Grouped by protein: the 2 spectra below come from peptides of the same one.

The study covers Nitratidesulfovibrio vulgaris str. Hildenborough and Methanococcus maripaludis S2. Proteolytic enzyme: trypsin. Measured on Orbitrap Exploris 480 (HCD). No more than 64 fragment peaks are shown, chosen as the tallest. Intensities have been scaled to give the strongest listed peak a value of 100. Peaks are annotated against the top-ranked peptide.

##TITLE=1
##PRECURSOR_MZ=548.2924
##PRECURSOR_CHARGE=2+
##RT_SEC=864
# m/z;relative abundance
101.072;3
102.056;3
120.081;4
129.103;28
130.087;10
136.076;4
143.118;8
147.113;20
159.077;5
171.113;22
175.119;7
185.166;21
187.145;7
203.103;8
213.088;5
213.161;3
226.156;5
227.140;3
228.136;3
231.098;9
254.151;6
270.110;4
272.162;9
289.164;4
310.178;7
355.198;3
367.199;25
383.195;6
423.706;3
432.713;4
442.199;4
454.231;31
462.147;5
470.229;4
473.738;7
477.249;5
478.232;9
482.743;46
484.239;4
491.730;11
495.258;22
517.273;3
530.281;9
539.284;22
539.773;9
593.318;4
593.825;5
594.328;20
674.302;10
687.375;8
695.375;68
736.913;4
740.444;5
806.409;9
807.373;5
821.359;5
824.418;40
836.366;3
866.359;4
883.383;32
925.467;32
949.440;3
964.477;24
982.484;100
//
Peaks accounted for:
y1 +K	147.113
y2 +Y	310.178
y3 +G	367.199
y4 +Q	495.258
y5 +V	594.328
y6 +T	695.375
y7 +E	824.418
y8 +T	925.467
y9 +G	982.484
b2 +LG	171.113
b3 +T	272.162
y1-H2O	129.103
y1-NH3	130.087
y4-H2O	477.249
y4-NH3	478.232
y7-H2O	806.409
y8-H2O 2+	454.231
y9-H2O	964.477
y9-H2O 2+	482.743
b3-H2O	254.151
b4-H2O	383.195
b5-H2O	484.239
a2	143.118
prec-H2O 2+	539.284
prec-NH3 2+	539.773
internal GT	159.077
internal TE-CO	203.103
internal TE-H2O	213.088
internal VQ	228.136
internal TE	231.098
imm. Q	101.072
imm. E	102.056
imm. Y	136.076
Proposed peptides: {"LGTETVQGYK": 0.99}

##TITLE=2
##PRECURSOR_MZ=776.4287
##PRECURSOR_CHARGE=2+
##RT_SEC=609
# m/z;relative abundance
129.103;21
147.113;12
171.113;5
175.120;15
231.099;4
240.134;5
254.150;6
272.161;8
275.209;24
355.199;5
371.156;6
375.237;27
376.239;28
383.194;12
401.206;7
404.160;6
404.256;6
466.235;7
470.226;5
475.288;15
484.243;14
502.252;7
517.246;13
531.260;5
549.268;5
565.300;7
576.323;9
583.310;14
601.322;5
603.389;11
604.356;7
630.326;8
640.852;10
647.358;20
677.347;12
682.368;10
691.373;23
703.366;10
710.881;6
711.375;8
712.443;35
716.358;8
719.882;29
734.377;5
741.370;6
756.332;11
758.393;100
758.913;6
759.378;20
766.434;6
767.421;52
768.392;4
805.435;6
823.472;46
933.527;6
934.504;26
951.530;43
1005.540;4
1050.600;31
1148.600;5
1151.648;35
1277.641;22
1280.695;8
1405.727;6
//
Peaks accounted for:
y1 +K	147.113
y2 +K	275.209
y3 +E	404.256
y4 +A	475.288
y5 +K	603.389
y7 +GY	823.472
y8 +Q	951.530
y9 +V	1050.600
y10 +T	1151.648
y10 2+	576.323
y11 +E	1280.695
y11 2+	640.852
y12 2+ +T	691.373
y13 2+ +G	719.882
b2 +LG	171.113
b3 +T	272.161
b4 +E	401.206
b5 +T	502.252
b6 +V	601.322
b11	1148.600
b12 +E	1277.641
b13 +K	1405.727
b13 2+	703.366
y1-H2O	129.103
y8-H2O	933.527
y8-NH3	934.504
y12-H2O 2+	682.368
y13-H2O 2+	710.881
b3-H2O	254.150
b4-H2O	383.194
b5-H2O	484.243
b6-H2O	583.310
b7-H2O	711.375
b8-H2O	768.392
b12-H2O 2+	630.326
prec-H2O 2+	767.421
internal TE	231.099
Proposed peptides: {"LGTETVQGYKAEKK": 0.99}

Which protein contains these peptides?
DUF4412 domain-containing protein (Dvul_2378, A0A0H3AAN7, Nitratidesulfovibrio vulgaris).

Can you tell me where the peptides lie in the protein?
LGTETVQGYK (122-131), LGTETVQGYKAEKK (122-135).

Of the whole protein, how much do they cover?
The protein has 252 residues and they cover 14 of them (6%).